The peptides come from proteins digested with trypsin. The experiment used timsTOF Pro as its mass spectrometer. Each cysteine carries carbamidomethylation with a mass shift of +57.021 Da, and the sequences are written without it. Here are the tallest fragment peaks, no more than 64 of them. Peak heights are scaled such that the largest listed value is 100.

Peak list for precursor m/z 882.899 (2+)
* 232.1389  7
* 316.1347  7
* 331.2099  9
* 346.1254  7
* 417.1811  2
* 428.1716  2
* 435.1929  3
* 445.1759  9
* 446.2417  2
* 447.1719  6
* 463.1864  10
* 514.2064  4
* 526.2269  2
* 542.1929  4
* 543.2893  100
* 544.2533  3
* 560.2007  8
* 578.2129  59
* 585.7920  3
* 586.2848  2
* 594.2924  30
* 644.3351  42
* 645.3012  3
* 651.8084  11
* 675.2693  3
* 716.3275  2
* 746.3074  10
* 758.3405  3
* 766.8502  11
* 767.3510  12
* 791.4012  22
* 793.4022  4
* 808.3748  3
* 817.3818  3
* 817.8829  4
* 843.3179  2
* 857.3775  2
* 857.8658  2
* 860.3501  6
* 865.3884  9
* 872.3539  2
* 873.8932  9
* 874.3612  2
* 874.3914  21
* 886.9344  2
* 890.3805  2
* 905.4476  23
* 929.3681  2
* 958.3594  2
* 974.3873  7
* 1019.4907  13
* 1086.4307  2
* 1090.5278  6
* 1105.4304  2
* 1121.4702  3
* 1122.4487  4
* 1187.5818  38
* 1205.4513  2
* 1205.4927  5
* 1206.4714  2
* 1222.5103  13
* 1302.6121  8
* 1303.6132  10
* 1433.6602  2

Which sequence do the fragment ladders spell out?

The neutral mass of the precursor (m/z 882.899, 2+) is 1763.783 Da.

y ladder, starting at 19.018 for water plus a proton, read from the C-terminus:
y2 232.1389: +213.1211 = a mass that would fit G + R, or N + V
y3 331.2099: +99.0710 = V
y4 446.2417: +115.0318 = D
y5 543.2893: +97.0476 = P
y6 644.3351: +101.0458 = T
y7 791.4012: +147.0661 = F
y8 905.4476: +114.0464 = N
y9 1019.4907: +114.0431 = N
y10 1090.5278: +71.0371 = A
y11 1187.5818: +97.0540 = P
y12 1302.6121: +115.0303 = D
Step from the final y ion to the whole peptide (MH+): 462.18 = a stretch that the mass alone does not identify

Here is the b series, read from the N-terminus and starting from a proton (1.007):
b 463.1864: +462.1791 = a stretch that the mass alone does not identify
b 578.2129: +115.0265 = D
b 675.2693: +97.0564 = P
b 746.3074: +71.0381 = A
b 860.3501: +114.0427 = N
b 974.3873: +114.0372 = N
b 1121.4702: +147.0829 = F
b 1222.5103: +101.0401 = T

The steps fix [462.1791 Da]DPANNFTPDV[213.1211 Da], where a mass stands for residues that they leave open.

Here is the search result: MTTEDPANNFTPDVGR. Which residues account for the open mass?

MTTE weighs 462.178, for the gap of 462.1791.
GR weighs 213.123, for the gap of 213.1211.
Total: 1763.778 Da calculated, 1763.783 Da from the precursor.

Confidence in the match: 99%
Marked peaks: 232.1389 y2; 316.1347 b3-H2O; 331.2099 y3; 346.1254 internal-TED; 435.1929 a4; 445.1759 b4-H2O; 446.2417 y4; 447.1719 internal-TTED; 463.1864 b4; 543.2893 y5; 544.2533 internal-PANNF; 560.2007 b5-H2O; 578.2129 b5; 585.7920 y11-NH3++; 594.2924 y11++; 644.3351 y6; 645.3012 internal-PANNFT; 651.8084 y12++; 675.2693 b6; 716.3275 y13++; 746.3074 b7; 758.3405 y14-NH3++; 766.8502 y14++; 767.3510 y14++ isotope; 791.4012 y7; 808.3748 y15-H2O++; 817.3818 y15++; 817.8829 y15++ isotope; 843.3179 b8-NH3; 860.3501 b8; 873.8932 precursor-H2O++; 874.3914 precursor-NH3++; 905.4476 y8; 974.3873 b9; 1019.4907 y9; 1090.5278 y10; 1121.4702 b10; 1187.5818 y11; 1205.4927 b11-NH3; 1222.5103 b11; 1302.6121 y12; 1303.6132 y12 isotope